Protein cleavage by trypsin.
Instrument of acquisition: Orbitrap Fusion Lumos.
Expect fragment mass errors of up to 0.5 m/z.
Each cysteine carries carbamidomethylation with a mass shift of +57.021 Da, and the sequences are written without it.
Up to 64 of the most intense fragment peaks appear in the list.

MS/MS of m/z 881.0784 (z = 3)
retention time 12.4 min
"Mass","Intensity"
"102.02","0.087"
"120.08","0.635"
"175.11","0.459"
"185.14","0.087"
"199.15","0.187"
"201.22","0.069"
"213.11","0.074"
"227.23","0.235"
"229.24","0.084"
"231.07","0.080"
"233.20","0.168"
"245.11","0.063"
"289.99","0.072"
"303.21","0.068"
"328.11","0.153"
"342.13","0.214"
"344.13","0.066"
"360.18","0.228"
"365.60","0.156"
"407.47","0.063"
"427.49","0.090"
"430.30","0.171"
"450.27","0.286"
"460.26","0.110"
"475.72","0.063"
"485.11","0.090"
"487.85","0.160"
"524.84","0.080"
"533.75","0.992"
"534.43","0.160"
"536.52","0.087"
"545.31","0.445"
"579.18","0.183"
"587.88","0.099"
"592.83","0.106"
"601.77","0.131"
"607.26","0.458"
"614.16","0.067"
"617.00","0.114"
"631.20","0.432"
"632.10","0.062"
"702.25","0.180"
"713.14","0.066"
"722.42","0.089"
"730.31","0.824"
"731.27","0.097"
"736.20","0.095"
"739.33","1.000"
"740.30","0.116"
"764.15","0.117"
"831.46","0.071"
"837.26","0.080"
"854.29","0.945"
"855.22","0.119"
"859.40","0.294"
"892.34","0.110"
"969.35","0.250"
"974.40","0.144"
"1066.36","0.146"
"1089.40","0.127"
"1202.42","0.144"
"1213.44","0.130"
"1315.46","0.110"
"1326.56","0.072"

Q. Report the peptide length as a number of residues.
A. Number of residues: 22.

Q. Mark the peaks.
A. 175.11 [y1]; 303.21 [y2]; 450.27 [y3]; 579.18 [y4]; 289.99 [y4(2+)]; 739.33 [y5]; 854.29 [y6]; 969.35 [y7]; 485.11 [y7(2+)]; 1066.36 [y8]; 533.75 [y8(2+)]; 1213.44 [y9]; 607.26 [y9(2+)]; 1326.56 [y10]; 892.34 [y14(2+)]; 460.26 [b4]; 231.07 [b4(2+)]; 631.20 [b6]; 730.31 [b7]; 365.60 [b7(2+)]; 859.40 [b8]; 430.30 [b8(2+)]; 974.40 [b9]; 487.85 [b9(2+)]; 1089.40 [b10]; 545.31 [b10(2+)]; 1202.42 [b11]; 601.77 [b11(2+)]; 1315.46 [b12]; 614.16 [b6-NH3]; 713.14 [b7-NH3]; 592.83 [b11-H2O(2+)]; 120.08 [F immonium]; 632.10 [b6 iso1]; 731.27 [b7 iso1]; 740.30 [y5 iso1]; 855.22 [y6 iso1]

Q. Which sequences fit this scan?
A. DRTSGNVEDDLIIFPDDCEFKR
Confidence in the match: 99%